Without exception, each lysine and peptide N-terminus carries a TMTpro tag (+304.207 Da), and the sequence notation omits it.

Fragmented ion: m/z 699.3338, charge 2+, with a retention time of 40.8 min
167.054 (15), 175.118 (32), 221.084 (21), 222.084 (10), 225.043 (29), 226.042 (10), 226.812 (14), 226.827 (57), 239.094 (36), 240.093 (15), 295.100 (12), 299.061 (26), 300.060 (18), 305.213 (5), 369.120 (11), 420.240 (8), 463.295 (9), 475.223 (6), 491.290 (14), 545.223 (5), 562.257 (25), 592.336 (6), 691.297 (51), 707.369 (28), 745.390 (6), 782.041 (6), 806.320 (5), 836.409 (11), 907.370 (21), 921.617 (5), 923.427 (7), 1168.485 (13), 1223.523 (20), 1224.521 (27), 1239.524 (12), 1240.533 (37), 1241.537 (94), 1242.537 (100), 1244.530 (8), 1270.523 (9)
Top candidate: WTDQ(deam)SGQDR (99%)
Modified residues: deamidation on Q4 | Explained intensity: 32% | Bond coverage: 6 of 8 | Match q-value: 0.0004 | Stretches of unproven order: G6-D8
Fragment assignments:
167.054 15 ?
175.118 32 y1
221.084 21 ?
222.084 10 ?
225.043 29 ?
226.042 10 ?
226.812 14 ?
226.827 57 ?
239.094 36 ?
240.093 15 ?
295.100 12 ?
299.061 26 ?
300.060 18 ?
305.213 5 cleaved tag
369.120 11 ?
420.240 8 ?
463.295 9 a1
475.223 6 y4
491.290 14 b1
545.223 5 y5-NH3
562.257 25 y5
592.336 6 b2
691.297 51 y6
707.369 28 b3
745.390 6 ?
782.041 6 ?
806.320 5 y7
836.409 11 b4
907.370 21 y8
921.617 5 ?
923.427 7 b5
1168.485 13 ?
1223.523 20 b8
1224.521 27 b8 M+1
1239.524 12 ?
1240.533 37 ?
1241.537 94 ?
1242.537 100 ?
1244.530 8 ?
1270.523 9 ?

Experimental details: For digestion, trypsin was used. The measurements were made on Orbitrap Fusion Lumos.